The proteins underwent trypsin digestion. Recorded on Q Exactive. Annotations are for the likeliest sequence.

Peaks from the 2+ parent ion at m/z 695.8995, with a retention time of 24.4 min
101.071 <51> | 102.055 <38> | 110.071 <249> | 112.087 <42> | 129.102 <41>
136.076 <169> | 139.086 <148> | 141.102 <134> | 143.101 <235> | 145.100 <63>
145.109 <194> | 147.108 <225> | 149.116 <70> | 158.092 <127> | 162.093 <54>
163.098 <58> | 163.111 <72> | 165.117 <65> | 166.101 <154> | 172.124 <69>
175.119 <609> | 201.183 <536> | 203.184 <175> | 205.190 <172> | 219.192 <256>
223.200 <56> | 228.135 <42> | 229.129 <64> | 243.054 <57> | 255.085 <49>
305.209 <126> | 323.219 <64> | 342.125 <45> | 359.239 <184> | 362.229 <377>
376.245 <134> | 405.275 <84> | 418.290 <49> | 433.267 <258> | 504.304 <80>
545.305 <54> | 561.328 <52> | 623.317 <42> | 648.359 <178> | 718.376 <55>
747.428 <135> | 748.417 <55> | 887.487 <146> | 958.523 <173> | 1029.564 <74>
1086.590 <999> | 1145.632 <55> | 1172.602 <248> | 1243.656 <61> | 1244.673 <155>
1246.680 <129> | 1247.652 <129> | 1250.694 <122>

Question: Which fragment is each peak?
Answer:
- 175.119: y1
- 359.239: y3
- 545.305: y5
- 887.487: y9
- 958.523: y10
- 1029.564: y11
- 362.229: b1
- 433.267: b2
- 504.304: b3
- 648.359: b5
- 747.428: b6
- 1145.632: b10
- 158.092: y1-NH3
- 229.129: y2-NH3
- 405.275: a2
- 102.055: imm E
- 112.087: imm R-NH3
- 305.209: whole tag

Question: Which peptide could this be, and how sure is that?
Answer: (itraq8)-GAASGVVGELAR [99%]

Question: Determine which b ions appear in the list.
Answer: b1, b2, b3, b5, b6 and b10.

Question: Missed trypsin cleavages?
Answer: Count: 0.